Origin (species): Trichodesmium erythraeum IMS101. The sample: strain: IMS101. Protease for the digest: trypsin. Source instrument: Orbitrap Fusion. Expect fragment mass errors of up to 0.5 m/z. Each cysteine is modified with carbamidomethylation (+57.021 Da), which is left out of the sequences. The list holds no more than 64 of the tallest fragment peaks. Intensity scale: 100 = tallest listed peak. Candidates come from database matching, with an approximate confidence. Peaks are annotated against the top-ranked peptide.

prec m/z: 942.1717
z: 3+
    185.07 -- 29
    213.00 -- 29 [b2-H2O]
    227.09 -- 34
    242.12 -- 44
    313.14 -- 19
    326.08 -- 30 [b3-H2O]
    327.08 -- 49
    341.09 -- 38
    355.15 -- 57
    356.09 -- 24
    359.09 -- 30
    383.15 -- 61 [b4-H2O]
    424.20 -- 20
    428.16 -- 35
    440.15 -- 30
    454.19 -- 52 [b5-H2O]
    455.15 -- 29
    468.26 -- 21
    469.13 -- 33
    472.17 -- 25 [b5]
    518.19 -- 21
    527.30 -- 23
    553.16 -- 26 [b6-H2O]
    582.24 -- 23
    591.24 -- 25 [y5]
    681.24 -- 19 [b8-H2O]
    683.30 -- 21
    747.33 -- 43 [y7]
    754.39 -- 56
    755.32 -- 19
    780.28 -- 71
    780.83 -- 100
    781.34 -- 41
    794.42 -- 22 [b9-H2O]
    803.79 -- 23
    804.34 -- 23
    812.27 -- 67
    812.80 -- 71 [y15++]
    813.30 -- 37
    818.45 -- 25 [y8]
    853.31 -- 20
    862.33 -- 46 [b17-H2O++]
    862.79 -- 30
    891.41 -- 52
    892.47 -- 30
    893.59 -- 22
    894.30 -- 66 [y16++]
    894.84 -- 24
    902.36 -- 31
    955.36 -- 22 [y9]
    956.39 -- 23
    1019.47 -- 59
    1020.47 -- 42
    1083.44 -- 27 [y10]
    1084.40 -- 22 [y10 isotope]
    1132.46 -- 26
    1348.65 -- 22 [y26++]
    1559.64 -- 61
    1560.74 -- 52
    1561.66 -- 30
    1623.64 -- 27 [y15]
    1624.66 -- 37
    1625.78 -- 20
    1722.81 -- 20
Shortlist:
#1 ETIGAVGALLLYPDNTIQHAGVVLGM(+15.99)R: probable
Monoisotopic mass: 2823.4953 Da
Cleavages seen: 9 of 26
Organism: Trichodesmium erythraeum
Observed mass: 2823.493 Da
Order not shown by the fragments: T2-A5, V6-L11, P13-I17, G21-V22, V23-R27